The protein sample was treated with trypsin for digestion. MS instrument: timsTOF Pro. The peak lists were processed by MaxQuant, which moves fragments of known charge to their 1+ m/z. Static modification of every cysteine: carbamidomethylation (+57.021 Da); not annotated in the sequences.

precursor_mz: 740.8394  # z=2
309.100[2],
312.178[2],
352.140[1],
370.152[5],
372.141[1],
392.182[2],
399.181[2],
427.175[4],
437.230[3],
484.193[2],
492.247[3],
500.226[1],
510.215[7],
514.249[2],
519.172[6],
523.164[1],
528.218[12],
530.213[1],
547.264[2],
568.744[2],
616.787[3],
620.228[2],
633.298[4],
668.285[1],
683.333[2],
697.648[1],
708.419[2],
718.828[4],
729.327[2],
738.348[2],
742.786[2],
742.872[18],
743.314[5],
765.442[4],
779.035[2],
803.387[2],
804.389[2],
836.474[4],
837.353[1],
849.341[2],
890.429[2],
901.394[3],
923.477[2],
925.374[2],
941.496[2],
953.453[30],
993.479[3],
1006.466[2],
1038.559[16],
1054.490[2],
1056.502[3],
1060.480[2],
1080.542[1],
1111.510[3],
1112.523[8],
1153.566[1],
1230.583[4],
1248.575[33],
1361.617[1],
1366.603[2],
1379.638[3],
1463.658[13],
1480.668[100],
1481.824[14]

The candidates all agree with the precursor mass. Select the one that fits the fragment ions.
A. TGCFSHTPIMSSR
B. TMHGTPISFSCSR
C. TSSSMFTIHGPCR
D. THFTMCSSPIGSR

B, which is TMHGTPISFSCSR. How many b and y ions match? 1 for A, 10 for B, 1 for C and 1 for D.

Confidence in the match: 99%
Ions assigned: 352.140 = b3-H2O, 370.152 = b3, 399.181 = a4, 427.175 = b4, 500.226 = a5, 510.215 = b5-H2O, 528.218 = b5, 547.264 = y10-H2O²⁺, 738.348 = b7, 743.314 = y6, 953.453 = y8, 1054.490 = y9, 1111.510 = y10, 1230.583 = y11-H2O, 1248.575 = y11, 1361.617 = y12-H2O, 1379.638 = y12, 1480.668 = precursor